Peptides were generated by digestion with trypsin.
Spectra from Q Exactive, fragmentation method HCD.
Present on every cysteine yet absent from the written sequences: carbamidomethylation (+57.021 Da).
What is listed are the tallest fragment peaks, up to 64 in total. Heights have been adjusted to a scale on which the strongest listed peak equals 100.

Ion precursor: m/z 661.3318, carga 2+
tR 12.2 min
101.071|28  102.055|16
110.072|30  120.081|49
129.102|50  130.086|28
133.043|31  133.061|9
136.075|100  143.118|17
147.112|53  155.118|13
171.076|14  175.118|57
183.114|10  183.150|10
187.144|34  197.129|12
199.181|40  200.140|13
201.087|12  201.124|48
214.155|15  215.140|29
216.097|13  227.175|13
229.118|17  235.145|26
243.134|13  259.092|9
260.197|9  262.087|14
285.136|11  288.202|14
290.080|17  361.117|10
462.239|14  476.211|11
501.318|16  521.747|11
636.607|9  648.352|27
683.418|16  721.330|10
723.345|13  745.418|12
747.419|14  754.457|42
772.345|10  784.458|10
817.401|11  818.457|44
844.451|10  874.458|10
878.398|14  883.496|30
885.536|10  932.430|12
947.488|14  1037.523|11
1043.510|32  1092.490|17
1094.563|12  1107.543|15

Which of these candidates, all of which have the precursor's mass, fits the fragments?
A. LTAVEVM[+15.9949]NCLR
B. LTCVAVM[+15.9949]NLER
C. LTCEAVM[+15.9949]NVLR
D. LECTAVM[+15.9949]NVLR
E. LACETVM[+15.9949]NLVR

C, namely LTCEAVM[+15.9949]NVLR. Count the b and y ions that match: 4 for A, 4 for B, 9 for C, 7 for D and 4 for E.

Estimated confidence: 99%
Peak identities:
102.055  Imm-E
133.043  Imm-C(cam)
175.118  y1
187.144  a2
197.129  b2-H2O
215.140  b2
288.202  y2
361.117  internal CEA
501.318  y4
648.352  y5
683.418  y6-CH4SO
747.419  y6
754.457  y7-CH4SO
818.457  y7
947.488  y8
1107.543  y9